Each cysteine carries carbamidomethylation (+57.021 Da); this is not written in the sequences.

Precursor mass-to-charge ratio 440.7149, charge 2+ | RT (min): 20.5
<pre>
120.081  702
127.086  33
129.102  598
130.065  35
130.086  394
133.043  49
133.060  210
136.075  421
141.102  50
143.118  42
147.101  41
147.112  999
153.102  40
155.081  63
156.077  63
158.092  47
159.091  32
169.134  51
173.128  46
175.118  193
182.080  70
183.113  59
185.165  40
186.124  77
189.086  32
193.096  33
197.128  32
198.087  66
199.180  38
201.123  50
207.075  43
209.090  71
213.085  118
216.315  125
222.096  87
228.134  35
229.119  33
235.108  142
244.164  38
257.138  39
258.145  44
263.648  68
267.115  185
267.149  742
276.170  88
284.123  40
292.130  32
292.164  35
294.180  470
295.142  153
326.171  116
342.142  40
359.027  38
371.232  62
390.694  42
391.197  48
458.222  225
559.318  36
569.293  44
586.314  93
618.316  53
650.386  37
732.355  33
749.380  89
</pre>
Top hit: MYKPDLN, favoured, 80%
Neutral mass: 879.415 Da
Peaks accounted for: y1 at 133.060; Imm-Y at 136.075; y2-H2O at 228.134; y2-NH3 at 229.119; a2 at 267.115; y4 at 458.222; y5-NH3 at 569.293; y5 at 586.314; y6-NH3 at 732.355; y6 at 749.380

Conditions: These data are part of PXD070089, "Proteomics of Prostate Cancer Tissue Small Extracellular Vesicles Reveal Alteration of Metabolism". Source organism: Mus musculus. Sample details: material: prostate tissue small extracellular vesicles; extract: ultracentrifugation with iodixanol density cushion. For digestion, trypsin was used. Setup: Q Exactive HF, HCD.